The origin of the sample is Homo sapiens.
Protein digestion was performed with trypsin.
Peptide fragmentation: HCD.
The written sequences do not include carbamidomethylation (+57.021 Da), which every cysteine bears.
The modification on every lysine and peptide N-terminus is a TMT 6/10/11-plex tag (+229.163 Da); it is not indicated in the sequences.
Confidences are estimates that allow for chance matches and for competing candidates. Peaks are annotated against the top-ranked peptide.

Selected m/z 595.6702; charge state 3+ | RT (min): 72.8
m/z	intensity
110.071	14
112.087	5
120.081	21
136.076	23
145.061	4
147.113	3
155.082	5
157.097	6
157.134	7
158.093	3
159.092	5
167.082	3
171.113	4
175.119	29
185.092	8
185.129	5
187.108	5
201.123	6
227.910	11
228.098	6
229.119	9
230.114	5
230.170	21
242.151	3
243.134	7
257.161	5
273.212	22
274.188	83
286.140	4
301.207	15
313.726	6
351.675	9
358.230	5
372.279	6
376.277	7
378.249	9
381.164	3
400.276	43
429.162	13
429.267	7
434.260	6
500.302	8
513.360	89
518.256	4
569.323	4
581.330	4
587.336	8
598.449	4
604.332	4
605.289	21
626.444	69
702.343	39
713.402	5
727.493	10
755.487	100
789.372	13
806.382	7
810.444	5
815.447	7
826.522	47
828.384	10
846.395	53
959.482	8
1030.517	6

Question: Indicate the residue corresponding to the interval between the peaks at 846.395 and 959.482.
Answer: The peaks are 113.087 apart, matching leucine or isoleucine (L/I) with residue mass 113.084.

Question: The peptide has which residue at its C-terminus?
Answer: That is arginine (R).

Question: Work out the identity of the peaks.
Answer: y1 +R at 175.119, y2 +V at 274.188, y4 +ED at 518.256, y5 +S at 605.289, y6 +P at 702.343, y6^2 at 351.675, y7 +S at 789.372, y8 +G at 846.395, y9 +L at 959.482, y10 +A at 1030.517, b1 +A at 301.207, b2 +V at 400.276, b3 +L at 513.360, b4 +L at 626.444, b5 +E at 755.487, b6 +A at 826.522, y1-NH3 at 158.093, y2-NH3 at 257.161, y8-H2O at 828.384, a1 at 273.212, a2 at 372.279, a4 at 598.449, a5 at 727.493, int GS at 145.061, int SP-CO at 157.097, int AL-CO at 157.134, int SP-H2O at 167.082, int LG at 171.113, int SP at 185.092, int AL at 185.129, int ALG at 242.151, int LE at 243.134, int PSED at 429.162, immonium R-NH3 at 112.087, tag ion at 230.170

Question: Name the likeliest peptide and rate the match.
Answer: AVLLEALGSPSEDVR, probability 0.99

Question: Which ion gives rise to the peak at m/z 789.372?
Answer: m/z: 789.372 | Ion: y7 | Description: the last 7 residues (SPSEDVR), charge 1+

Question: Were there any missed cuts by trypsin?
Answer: No missed sites.